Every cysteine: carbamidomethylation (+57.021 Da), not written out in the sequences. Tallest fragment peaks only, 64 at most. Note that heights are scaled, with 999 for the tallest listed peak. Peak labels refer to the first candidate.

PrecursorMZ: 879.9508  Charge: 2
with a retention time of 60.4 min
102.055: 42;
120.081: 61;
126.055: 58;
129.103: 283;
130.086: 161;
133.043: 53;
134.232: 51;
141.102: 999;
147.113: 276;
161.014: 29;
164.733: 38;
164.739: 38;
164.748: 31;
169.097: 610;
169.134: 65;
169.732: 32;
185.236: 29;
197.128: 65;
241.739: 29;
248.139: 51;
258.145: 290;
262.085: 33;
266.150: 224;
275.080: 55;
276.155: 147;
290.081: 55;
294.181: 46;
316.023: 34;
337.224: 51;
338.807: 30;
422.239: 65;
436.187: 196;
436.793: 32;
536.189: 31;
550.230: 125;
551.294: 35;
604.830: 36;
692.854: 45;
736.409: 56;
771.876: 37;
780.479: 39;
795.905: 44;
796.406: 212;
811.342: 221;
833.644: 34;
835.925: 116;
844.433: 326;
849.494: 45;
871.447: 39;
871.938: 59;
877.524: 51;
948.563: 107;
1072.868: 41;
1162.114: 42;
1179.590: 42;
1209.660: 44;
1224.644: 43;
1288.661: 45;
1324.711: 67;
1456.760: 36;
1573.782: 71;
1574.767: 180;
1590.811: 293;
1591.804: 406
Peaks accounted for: 102.055 is immonium E | 120.081 is immonium F | 129.103 is y1-H2O | 130.086 is y1-NH3 | 133.043 is immonium C(cam) | 141.102 is a2 | 147.113 is y1 | 169.097 is b2 | 169.134 is internal-PV-CO | 197.128 is internal-PV | 248.139 is b3-H2O | 258.145 is y2-H2O | 262.085 is internal-CE-CO | 266.150 is b3 | 275.080 is internal-NC | 276.155 is y2 | 290.081 is internal-CE | 294.181 is internal-PPV | 422.239 is internal-PPVQ | 436.187 is y3 | 550.230 is y4 | 736.409 is b7 | 795.905 is y14(2+) | 811.342 is y7 | 835.925 is y15-NH3(2+) | 844.433 is y15(2+) | 849.494 is b8 | 948.563 is b9 | 1179.590 is y10 | 1573.782 is y14-NH3 | 1590.811 is y14 | 1591.804 is y14 13C
Peptide: APPVQSRIVGGFNCEK, 0.99
Modifications: only the fixed ones
Bond coverage: 11 of 15
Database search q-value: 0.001
Measured neutral mass: 1757.887 Da
Order not fixed by the main ion series: V4-S6, G10-F12

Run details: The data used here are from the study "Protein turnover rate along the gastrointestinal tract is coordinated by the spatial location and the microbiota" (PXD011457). Material from Mus musculus was analysed. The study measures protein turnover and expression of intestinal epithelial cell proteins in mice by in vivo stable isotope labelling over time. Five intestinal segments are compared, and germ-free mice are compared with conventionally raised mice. Sample details: fraction: SAX fraction pH 11. The proteins were cleaved with trypsin. These are HCD spectra.